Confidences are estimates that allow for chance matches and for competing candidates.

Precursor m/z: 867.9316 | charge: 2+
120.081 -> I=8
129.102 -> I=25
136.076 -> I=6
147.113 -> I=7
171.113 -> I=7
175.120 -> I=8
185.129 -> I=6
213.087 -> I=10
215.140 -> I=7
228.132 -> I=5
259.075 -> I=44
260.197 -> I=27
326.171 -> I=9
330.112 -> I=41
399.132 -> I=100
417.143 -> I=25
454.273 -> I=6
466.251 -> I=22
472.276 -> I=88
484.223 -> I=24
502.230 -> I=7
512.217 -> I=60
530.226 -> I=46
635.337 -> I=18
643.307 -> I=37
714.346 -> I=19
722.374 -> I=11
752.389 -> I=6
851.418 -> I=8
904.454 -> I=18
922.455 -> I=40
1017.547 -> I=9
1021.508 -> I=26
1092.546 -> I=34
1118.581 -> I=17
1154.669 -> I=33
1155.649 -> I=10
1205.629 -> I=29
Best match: (pyro)-QM(ox)ASILAVAESYPDLK (confident)
Mods: cyclisation to pyroglutamate on the N-terminus and oxidation on M2; Formula: C77H123N17O26S; Measured neutral mass: 1733.849 Da; Order not shown by the fragments: Q1-M2, P13-D14
Annotation:
129.102: y1-H2O
136.076: Imm-Y
147.113: y1
171.113: int AV
185.129: int LA
213.087: int PD
259.075: b2
260.197: y2
326.171: int PDL
330.112: b3
399.132: b4-H2O
417.143: b4
454.273: y4-H2O
472.276: y4
502.230: a5
512.217: b5-H2O
530.226: b5
635.337: y5
643.307: b6
714.346: b7
722.374: y6
851.418: y7
904.454: y8-H2O
922.455: y8
1021.508: y9
1092.546: y10
1205.629: y11

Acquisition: In terms of species, the sample is from Streptococcus mutans serotype C. Digestion protease: trypsin. The mass spectrometer was Q Exactive HF.